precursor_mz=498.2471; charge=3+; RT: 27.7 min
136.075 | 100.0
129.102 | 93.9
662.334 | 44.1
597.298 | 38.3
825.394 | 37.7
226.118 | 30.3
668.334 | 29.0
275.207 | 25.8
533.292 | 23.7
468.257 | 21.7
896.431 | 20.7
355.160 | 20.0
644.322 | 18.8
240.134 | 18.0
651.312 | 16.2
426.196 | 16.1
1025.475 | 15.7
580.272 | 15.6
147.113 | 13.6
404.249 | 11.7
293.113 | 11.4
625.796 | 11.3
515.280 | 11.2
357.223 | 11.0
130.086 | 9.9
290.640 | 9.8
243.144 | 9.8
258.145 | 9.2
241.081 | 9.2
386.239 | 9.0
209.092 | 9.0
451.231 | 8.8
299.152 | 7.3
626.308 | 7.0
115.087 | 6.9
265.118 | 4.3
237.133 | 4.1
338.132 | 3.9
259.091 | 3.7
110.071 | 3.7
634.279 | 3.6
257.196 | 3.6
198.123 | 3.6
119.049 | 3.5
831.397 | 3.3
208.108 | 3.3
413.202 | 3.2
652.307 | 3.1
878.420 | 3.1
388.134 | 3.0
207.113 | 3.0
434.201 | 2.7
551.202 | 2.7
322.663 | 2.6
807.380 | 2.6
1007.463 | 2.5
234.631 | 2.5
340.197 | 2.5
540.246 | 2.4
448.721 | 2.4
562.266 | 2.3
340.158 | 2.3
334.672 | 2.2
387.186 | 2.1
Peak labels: 147.113 y1, 275.207 y2, 404.249 y3, 533.292 y4, 662.334 y5, 825.394 y6, 413.202 y6 2+, 896.431 y7, 448.721 y7 2+, 1025.475 y8, 625.796 y10 2+, 243.144 b2, 340.197 b3, 468.257 b4, 234.631 b4 2+, 597.298 b5, 299.152 b5 2+, 668.334 b6, 334.672 b6 2+, 831.397 b7, 129.102 y1-H2O, 130.086 y1-NH3, 257.196 y2-H2O, 386.239 y3-H2O, 515.280 y4-H2O, 258.145 y4-H2O 2+, 644.322 y5-H2O, 322.663 y5-H2O 2+, 807.380 y6-H2O, 878.420 y7-H2O, 1007.463 y8-H2O, 226.118 b2-NH3, 451.231 b4-NH3, 580.272 b5-NH3, 290.640 b5-NH3 2+, 651.312 b6-NH3, 241.081 internal-EE-H2O, 259.091 internal-EE, 265.118 internal-YE-CO, 293.113 internal-YE, 340.158 internal-NPQ, 355.160 internal-PQE, 387.186 internal-EEK, 388.134 internal-EEE, 426.196 internal-PQEA, 136.075 imm Y
Possible identities:
* KNPQEAYEEEKK	99%
Elemental formula: C64H101N17O24 | Explained intensity: 89% | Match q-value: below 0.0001 | Source protein: Vacuolar transporter chaperone 3 complex subunit 3 (VTC3, Q02725) | Protein's organism: Saccharomyces cerevisiae | Residues the ladder does not order: K1-N2

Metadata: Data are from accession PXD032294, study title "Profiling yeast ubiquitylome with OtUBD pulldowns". Sample from Saccharomyces cerevisiae. Conditions of this sample: material: whole cell lysate, affinity pulldown eluate; medium: YPD; time: mid-exponential phase. Digest: trypsin. The data come from Q Exactive.